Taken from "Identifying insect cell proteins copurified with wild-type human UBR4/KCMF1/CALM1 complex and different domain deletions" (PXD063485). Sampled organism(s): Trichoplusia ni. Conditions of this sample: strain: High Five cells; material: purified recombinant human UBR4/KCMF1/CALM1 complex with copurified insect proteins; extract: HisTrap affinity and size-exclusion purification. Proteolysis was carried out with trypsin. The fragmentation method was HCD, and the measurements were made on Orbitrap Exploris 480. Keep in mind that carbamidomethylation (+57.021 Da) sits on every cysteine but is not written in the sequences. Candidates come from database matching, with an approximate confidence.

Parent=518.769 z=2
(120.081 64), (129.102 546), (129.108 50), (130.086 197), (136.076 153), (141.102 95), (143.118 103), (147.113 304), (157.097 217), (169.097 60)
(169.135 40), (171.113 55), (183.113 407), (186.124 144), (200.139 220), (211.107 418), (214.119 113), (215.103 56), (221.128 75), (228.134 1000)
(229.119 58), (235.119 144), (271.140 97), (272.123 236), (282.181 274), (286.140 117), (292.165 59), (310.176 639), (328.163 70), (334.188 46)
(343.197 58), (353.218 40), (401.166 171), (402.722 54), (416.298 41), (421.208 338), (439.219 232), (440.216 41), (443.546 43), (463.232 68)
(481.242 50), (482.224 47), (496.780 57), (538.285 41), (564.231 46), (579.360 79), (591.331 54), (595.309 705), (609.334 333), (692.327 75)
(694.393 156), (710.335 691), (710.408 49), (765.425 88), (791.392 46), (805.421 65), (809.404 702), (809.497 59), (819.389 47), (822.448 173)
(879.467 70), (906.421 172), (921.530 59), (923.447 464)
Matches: {"LNVDGVEYK": 0.99}
Modifications: none
Elemental formula: C46H73N11O16
Calculated mass: 1035.5237 Da
Matched intensity: 72%
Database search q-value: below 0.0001
Fragment matches:
147.113: y1+
310.176: y2+
439.219: y3+
538.285: y4+
595.309: y5+
710.335: y6+
809.404: y7+
923.447: y8+
228.134: b2+
129.102: y1-H2O+
130.086: y1-NH3+
292.165: y2-H2O+
421.208: y3-H2O+
692.327: y6-H2O+
791.392: y7-H2O+
906.421: y8-NH3+
211.107: b2-NH3+
481.242: b5-H2O+
482.224: b5-NH3+
200.139: a2+
157.097: int. GV
186.124: int. NV-CO
214.119: int. NV
215.103: int. VD
229.119: int. VE
272.123: int. VDG
286.140: int. GVE
401.166: int. DGVE
136.076: imm Y